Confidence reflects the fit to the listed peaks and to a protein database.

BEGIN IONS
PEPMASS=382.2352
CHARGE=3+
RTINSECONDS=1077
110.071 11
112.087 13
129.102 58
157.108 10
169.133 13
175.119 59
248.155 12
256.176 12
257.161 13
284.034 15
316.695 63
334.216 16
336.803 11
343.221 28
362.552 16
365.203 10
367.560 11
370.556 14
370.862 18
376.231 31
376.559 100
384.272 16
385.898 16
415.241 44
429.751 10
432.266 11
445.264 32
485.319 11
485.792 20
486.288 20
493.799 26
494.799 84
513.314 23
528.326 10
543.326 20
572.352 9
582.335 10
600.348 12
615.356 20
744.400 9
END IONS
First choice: RVKESITRR
P(correct): 0.99
PTMs: none | Elemental formula: C47H89N19O14 | Share of listed intensity explained: 69% | Cleavages seen: 7 of 8 | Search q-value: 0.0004 | From protein: Filamin-A (FLNA, P21333) | Residues: 2139-2147 | Measured neutral mass: 1143.684 Da
Identified fragments:
112.087: imm. R-17
157.108: y1-18
175.119: y1
248.155: b4-18(2+)
256.176: b2
257.161: b4(2+)
316.695: y5(2+)
376.231: precursor-18(3+)
376.559: precursor-17(3+)
384.272: b3
415.241: y3-17
432.266: y3
445.264: y7(2+)
485.319: a4
485.792: b8(2+)
486.288: y8-17(2+)
494.799: y8(2+)
513.314: b4
528.326: y4-17
572.352: a5
582.335: b5-18
600.348: b5
615.356: y5-17
744.400: y6-17

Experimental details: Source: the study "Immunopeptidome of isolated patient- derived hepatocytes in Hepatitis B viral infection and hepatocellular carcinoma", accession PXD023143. Organism of origin: Homo sapiens. HLA-I immunoprecipitation from isolated hepatocytes; peptides eluted with 0.15% TFA, 10 kDa filtered, C18/HLB desalted; nanoLC (50 cm C18, 2 h gradient) on Orbitrap Fusion Lumos, positive mode, DDA with HCD fragmentation. Conditions of this sample: extract: HLA-I bound peptides (immunoprecipitation). Sample preparation did not include digestion with a protease. Acquisition details: instrument Orbitrap Fusion Lumos, fragmentation HCD.